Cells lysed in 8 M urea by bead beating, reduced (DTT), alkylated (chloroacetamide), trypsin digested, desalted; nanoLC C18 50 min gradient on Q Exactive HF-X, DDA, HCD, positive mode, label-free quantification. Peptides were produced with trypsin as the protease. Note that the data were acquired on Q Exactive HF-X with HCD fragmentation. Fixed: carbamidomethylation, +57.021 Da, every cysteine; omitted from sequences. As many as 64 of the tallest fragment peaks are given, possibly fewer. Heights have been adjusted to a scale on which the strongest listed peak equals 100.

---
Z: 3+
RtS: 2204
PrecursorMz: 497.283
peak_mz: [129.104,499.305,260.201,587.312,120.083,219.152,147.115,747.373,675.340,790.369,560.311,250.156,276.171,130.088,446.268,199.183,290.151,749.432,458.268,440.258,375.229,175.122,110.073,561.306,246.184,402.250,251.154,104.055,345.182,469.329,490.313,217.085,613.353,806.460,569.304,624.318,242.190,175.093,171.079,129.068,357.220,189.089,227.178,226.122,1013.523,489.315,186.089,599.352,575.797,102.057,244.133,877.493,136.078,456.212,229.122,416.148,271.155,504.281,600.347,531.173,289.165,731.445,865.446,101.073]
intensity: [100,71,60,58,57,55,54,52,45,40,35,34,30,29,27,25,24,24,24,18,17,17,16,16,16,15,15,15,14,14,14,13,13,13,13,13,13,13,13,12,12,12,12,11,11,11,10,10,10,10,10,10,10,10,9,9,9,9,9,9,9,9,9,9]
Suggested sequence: ILIHSQGGANPLNR
Posterior probability: 90%
Other contenders: none in contention
Molecular formula: C64H108N22O19 | Matched intensity: 23% | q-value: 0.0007
Peaks accounted for:
175.12  y1
289.17  y2
402.25  y3
499.31  y4
250.16  y4++
613.35  y5
1013.52  y10
575.80  y11++
227.18  b2
749.43  b7
375.23  b7++
806.46  b8
877.49  b9
271.16  y2-H2O
199.18  a2
186.09  internal GGA
101.07  imm. Q
110.07  imm. H